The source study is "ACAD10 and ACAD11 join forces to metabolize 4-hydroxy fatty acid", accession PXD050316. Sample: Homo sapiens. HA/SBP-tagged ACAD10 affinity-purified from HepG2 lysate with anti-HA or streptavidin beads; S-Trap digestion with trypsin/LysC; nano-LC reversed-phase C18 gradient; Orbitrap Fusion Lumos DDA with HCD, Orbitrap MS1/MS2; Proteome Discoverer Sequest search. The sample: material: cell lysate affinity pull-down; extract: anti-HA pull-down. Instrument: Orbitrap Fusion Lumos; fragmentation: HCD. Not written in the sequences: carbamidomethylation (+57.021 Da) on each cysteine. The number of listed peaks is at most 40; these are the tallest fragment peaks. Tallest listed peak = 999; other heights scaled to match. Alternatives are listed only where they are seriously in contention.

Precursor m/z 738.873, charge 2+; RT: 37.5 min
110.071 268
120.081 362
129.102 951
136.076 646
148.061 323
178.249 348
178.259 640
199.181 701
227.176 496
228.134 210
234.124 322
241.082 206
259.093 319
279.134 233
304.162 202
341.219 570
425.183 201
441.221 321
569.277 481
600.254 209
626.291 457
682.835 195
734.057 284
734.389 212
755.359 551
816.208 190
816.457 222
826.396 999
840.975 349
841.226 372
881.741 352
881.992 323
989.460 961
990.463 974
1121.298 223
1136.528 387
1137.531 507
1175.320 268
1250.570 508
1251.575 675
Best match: LLNFYAWQHRE
Confidence: 99%
Theoretical neutral mass: 1475.7310 Da
Share of listed intensity explained: 61%
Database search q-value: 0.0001
Source protein: Ribosomal RNA-processing protein 7 homolog A (RRP7A, Q9Y3A4)
Measured neutral mass: 1475.731 Da
Residues the ladder does not order: none
Labelled peaks: imm. H at 110.071 | imm. F at 120.081 | imm. Y at 136.076 | y1 at 148.061 | a2 at 199.181 | b2 at 227.176 | int(LN) at 228.134 | y2 at 304.162 | b3 at 341.219 | int(NFY) at 425.183 | y3 at 441.221 | y4 at 569.277 | y5 at 755.359 | y6 at 826.396 | y7 at 989.460 | y7 M+1 at 990.463 | y8 at 1136.528 | y8 M+1 at 1137.531 | y9 at 1250.570 | y9 M+1 at 1251.575